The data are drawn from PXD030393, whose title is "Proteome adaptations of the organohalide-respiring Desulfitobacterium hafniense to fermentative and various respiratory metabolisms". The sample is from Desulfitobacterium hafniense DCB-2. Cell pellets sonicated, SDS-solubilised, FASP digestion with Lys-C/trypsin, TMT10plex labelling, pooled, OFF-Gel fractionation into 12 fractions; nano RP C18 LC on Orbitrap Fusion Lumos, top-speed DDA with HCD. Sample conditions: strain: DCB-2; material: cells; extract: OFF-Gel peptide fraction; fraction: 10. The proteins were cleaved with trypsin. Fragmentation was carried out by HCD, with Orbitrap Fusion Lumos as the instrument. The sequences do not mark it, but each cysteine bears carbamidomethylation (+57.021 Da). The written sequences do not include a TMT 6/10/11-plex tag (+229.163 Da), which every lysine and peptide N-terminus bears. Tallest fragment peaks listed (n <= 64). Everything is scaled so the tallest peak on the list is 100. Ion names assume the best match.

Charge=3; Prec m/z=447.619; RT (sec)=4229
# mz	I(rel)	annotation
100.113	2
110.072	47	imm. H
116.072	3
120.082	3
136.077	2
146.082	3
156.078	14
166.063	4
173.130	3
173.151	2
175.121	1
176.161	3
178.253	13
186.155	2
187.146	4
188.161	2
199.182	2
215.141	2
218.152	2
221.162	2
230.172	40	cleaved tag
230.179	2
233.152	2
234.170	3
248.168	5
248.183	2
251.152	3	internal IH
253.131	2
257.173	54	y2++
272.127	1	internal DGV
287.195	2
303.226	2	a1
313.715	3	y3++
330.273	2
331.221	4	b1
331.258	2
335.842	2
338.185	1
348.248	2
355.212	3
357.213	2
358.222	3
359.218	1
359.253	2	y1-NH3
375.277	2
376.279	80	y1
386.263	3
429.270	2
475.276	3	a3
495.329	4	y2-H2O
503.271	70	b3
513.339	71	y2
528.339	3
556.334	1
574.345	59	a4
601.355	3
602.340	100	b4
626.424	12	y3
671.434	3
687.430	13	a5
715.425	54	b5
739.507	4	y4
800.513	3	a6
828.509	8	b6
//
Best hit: TDGVLIHK
Probability: 99%
Close rivals: none
Modified residues: only the fixed ones | Calculated mass: 1339.8229 Da | Explained intensity: 84% | Protein: Hydantoinase/oxoprolinase (Dhaf_2734, B8FWE8) | Cleavage: one end was not made by the enzyme | Order not shown by the fragments: D2-G3